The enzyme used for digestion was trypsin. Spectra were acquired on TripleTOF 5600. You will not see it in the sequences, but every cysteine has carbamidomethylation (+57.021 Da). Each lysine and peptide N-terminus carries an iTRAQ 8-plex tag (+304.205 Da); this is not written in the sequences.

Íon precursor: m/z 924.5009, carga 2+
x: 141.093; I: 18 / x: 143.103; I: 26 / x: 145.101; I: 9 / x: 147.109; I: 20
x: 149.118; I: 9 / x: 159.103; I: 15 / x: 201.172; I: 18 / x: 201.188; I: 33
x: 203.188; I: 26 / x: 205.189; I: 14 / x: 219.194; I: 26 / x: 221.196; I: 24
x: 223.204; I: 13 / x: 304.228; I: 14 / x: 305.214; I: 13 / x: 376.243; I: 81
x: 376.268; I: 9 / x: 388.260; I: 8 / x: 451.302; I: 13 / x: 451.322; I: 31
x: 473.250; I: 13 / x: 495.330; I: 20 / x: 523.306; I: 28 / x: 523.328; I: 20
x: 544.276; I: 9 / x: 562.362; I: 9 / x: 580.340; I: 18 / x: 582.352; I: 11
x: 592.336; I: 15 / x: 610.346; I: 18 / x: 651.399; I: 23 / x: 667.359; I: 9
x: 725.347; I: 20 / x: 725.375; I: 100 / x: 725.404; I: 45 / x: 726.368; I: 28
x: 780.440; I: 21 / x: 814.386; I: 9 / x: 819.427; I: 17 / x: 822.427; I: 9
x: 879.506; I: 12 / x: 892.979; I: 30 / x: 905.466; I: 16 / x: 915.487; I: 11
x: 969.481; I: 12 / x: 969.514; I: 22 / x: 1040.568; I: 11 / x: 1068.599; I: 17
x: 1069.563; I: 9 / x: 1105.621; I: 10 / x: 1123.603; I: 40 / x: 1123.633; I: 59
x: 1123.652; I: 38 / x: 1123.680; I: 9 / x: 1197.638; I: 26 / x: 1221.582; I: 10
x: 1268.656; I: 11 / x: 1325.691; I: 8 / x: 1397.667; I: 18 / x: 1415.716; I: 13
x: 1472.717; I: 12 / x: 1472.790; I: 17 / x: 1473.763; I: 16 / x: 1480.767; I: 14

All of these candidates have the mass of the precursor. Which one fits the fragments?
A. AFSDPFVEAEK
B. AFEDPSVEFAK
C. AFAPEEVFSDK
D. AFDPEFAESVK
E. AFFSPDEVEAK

(A)

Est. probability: 99%
Peak labels: 451.322: y1 | 651.399: y3 | 780.440: y4 | 879.506: y5 | 1123.633: y7 | 1325.691: y9 | 376.243: b1 | 523.328: b2 | 610.346: b3 | 725.375: b4 | 822.427: b5 | 969.514: b6 | 1268.656: b9 | 1397.667: b10 | 1105.621: y7-H2O | 592.336: b3-H2O | 495.330: a2 | 582.352: a3 | 915.487: p-H2O(2+) | 544.276: internal PFVEA | 305.214: whole tag